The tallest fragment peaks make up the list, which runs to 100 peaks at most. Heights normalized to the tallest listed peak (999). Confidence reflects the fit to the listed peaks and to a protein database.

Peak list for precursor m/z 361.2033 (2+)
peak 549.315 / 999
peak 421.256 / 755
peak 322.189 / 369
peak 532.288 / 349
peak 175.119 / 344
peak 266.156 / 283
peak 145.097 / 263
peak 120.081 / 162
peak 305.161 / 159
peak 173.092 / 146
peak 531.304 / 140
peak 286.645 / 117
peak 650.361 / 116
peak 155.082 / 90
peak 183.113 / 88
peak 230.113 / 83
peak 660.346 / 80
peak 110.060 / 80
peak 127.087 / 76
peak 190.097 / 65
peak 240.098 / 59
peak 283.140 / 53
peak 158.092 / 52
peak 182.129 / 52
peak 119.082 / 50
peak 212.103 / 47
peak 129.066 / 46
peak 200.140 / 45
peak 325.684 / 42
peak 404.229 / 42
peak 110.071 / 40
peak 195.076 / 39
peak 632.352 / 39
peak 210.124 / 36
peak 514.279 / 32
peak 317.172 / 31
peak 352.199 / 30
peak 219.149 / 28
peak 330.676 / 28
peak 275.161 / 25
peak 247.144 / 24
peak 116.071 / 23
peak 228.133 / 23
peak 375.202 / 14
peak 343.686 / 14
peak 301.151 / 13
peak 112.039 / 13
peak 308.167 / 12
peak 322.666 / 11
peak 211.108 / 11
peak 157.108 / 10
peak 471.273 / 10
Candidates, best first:
#1 ATQVFR - 99%
Molecular formula: C32H52N10O9
Protein match: Nuclear pore complex protein Nup88 (NUP88, Q99567)
Position in protein: 568-573
Taxon: Homo sapiens
Observed mass: 720.392 Da
Peak annotations: {"immonium F": 120.081, "a2+": 145.097, "b2-H2O+": 155.082, "y1-H2O+": 157.108, "y1-NH3+": 158.092, "b2+": 173.092, "y1+": 175.119, "internal QV-CO": 200.140, "internal TQ-H2O": 212.103, "internal VF-CO": 219.149, "internal QV": 228.133, "internal TQ": 230.113, "internal VF": 247.144, "y4++": 275.161, "b3-H2O+": 283.140, "b3+": 301.151, "y2-NH3+": 305.161, "y5-NH3++": 317.172, "y2+": 322.189, "y5++": 325.684, "precursor-H2O++": 352.199, "internal QVF": 375.202, "y3-NH3+": 404.229, "y3+": 421.256, "y4-H2O+": 531.304, "y4-NH3+": 532.288, "y4+": 549.315, "y5-H2O+": 632.352, "y5+": 650.361}

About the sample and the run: Sample organism: Homo sapiens. The proteins underwent trypsin digestion. Acquired with HCD fragmentation.